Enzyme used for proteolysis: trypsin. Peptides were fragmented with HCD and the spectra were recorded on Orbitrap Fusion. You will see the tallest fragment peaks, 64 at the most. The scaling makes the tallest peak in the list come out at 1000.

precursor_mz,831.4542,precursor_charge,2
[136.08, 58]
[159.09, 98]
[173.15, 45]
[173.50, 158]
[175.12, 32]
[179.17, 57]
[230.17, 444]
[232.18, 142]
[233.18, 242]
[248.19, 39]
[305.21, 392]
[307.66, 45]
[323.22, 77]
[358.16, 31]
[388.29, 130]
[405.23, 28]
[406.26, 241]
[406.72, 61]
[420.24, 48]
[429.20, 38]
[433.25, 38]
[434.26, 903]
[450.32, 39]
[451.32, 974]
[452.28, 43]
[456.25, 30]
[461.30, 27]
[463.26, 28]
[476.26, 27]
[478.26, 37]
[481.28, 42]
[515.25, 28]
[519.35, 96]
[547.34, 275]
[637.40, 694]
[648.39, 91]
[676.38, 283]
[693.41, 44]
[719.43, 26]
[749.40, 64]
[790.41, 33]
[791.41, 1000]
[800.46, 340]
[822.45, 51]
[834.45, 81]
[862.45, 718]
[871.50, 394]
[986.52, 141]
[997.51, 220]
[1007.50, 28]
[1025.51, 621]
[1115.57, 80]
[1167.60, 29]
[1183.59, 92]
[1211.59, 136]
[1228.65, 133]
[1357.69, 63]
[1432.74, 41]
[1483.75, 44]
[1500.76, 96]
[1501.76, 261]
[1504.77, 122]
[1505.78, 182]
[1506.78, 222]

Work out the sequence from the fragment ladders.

The precursor ion (m/z 831.4542, charge 2+) has a neutral mass of 1660.894 Da.

The y series is read from the C-terminus and starts from water plus a proton (19.018):
y1 451.32: +432.30 = K(+304.21)
y2 637.40: +186.08 = W
y3 800.46: +163.06 = Y
y4 871.50: +71.04 = A
y5 986.52: +115.02 = D
y6 1115.57: +129.05 = E
y7 1228.65: +113.08 = L/I
Intact peptide (MH+) less the final y ion: 433.25 = E with the terminal +304.21

Beginning at a proton (1.007), read the b ions from the N-terminus:
b1 434.26: +433.25 = E with the terminal +304.21
b2 547.34: +113.08 = L/I
b3 676.38: +129.04 = E
b4 791.41: +115.03 = D
b5 862.45: +71.04 = A
b6 1025.51: +163.06 = Y
b7 1211.59: +186.08 = W
What is left from the last b ion to MH+ less water: 432.30 = K(+304.21)

(tmtpro)-ELEDAYWK(tmtpro) is the matched peptide, and its calculated mass is 1660.896 Da. Telling L from I takes more than these masses.

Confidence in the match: almost certain, 99%
Assignments:
Imm-Y	136.08
Imm-W	159.09
intact tag	305.21
int LED	358.16
a1	406.26
int LEDA	429.20
b1	434.26
y1	451.32
a2	519.35
b2	547.34
y2	637.40
a3	648.39
b3	676.38
b4	791.41
y3	800.46
prec-H2O++	822.45
a5	834.45
b5	862.45
y4	871.50
y5	986.52
a6	997.51
b6-H2O	1007.50
b6	1025.51
y6	1115.57
a7	1183.59
b7	1211.59
y7	1228.65